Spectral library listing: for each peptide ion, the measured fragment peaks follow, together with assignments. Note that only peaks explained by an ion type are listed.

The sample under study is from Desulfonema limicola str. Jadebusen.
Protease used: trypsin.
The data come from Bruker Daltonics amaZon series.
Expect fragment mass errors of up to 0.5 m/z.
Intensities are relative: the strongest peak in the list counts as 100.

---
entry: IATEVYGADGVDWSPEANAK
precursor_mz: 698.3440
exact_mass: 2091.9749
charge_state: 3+
ms2:
- [403.61, 8, "b8 2+ or y4"]
- [509.35, 14, "y9 2+"]
- [514.45, 17, "b5"]
- [538.84, 19, "b11 2+"]
- [596.41, 14, "b12 2+"]
- [629.55, 54, "y6"]
- [644.77, 27, "y12 2+"]
- [677.40, 41, "b6"]
- [680.75, 10, "y13 2+ or b13-H2O 2+"]
- [688.97, 30, "b13 2+"]
- [692.52, 86, "parent-H2O 3+"]
- [716.57, 25, "y7"]
- [733.03, 100, "b14 2+"]
- [781.71, 15, "b15 2+ or y15-H2O 2+"]
- [790.42, 40, "y15 2+"]
- [881.43, 27, "b17 2+"]
- [902.66, 22, "y8"]
- [920.61, 7, "b9"]
- [1017.78, 17, "y9"]
- [1191.62, 10, "b12"]
Estimated probability: 99%

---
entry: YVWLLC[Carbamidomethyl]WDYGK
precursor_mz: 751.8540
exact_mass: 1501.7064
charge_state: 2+
ms2:
- [204.06, 7, "y2"]
- [367.20, 12, "y3"]
- [415.13, 8, "y6 2+"]
- [449.28, 9, "b3"]
- [562.33, 30, "b4"]
- [620.86, 55, "y9 2+"]
- [668.39, 11, "y5"]
- [675.52, 31, "b5"]
- [742.84, 31, "parent-H2O 2+"]
- [811.49, 18, "y6-NH3"]
- [817.41, 9, "b6-H2O"]
- [828.48, 100, "y6"]
- [835.54, 11, "b6"]
- [941.45, 24, "y7"]
- [1054.58, 14, "y8"]
- [1136.73, 7, "b8"]
- [1240.75, 6, "y9"]
- [1299.81, 16, "b9"]
Estimated probability: 99%

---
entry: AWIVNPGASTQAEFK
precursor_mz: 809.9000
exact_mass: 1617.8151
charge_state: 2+
ms2:
- [258.10, 12, "b2"]
- [294.13, 7, "y2"]
- [371.19, 18, "b3"]
- [470.40, 6, "b4"]
- [556.40, 10, "a5"]
- [567.34, 26, "b5-NH3"]
- [584.38, 46, "b5"]
- [622.41, 7, "y5"]
- [681.64, 22, "b6 or y13 2+"]
- [721.58, 8, "b7-NH3"]
- [774.49, 18, "y14 2+"]
- [800.95, 59, "parent-H2O 2+"]
- [896.52, 11, "b9"]
- [1035.71, 100, "y10"]
- [1149.73, 43, "y11"]
- [1248.97, 11, "y12"]
- [1472.90, 17, "b14"]
Estimated probability: 99%

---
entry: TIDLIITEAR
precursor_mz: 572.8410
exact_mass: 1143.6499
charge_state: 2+
ms2:
- [246.15, 27, "y2"]
- [330.17, 22, "b3"]
- [357.28, 9, "y3-H2O"]
- [375.33, 41, "y3"]
- [415.45, 11, "a4"]
- [425.37, 13, "b4-H2O"]
- [443.23, 15, "b4"]
- [459.39, 6, "y4-NH3"]
- [476.35, 42, "y4"]
- [556.42, 62, "b5"]
- [589.47, 100, "y5"]
- [669.60, 19, "b6"]
- [702.61, 87, "y6"]
- [770.64, 17, "b7"]
- [815.65, 16, "y7"]
- [881.69, 19, "b8-H2O"]
- [899.50, 9, "b8"]
- [930.65, 62, "y8"]
- [952.66, 16, "b9-H2O"]
- [970.62, 11, "b9"]
Estimated probability: 99%